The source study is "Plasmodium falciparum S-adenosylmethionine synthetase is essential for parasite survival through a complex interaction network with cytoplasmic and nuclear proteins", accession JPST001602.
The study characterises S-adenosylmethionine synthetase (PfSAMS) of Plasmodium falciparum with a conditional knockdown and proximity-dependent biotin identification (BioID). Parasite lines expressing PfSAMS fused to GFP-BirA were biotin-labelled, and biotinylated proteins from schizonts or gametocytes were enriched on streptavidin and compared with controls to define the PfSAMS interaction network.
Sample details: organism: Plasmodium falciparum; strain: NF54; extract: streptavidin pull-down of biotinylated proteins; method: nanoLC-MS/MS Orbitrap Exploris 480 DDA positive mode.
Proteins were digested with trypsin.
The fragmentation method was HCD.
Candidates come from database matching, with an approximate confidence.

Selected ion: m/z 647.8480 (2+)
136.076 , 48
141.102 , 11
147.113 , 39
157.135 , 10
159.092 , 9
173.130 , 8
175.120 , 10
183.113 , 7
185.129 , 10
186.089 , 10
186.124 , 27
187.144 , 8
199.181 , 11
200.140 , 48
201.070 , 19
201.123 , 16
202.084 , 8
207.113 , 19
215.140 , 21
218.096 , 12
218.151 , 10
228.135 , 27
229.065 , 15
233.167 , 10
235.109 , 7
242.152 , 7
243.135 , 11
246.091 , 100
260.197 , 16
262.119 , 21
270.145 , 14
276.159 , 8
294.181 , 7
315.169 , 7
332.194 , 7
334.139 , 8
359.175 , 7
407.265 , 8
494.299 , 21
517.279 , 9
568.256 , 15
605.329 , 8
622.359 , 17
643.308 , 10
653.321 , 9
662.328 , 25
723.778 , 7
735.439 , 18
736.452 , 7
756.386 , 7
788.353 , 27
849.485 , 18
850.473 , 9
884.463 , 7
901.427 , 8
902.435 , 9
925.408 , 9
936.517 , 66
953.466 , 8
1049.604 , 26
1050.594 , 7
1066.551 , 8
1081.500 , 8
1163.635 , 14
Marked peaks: y1 (147.113), y2 (260.197), y3 (407.265), y4 (494.299), y5 (622.359), y6 (735.439), y7 (849.485), y8 (936.517), y9 (1049.604), y10 (1163.635), b2 (246.091), b3 (359.175), y5-NH3 (605.329), b2-NH3 (229.065), a2 (218.096), int(NIS) (315.169)
Call: MNISNIQSFIK [secure]
Mods: none; Theoretical neutral mass: 1293.6751 Da; Matched intensity: 39%; Cleavages seen: 10 of 10; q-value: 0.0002; Residues whose order the peaks leave open: none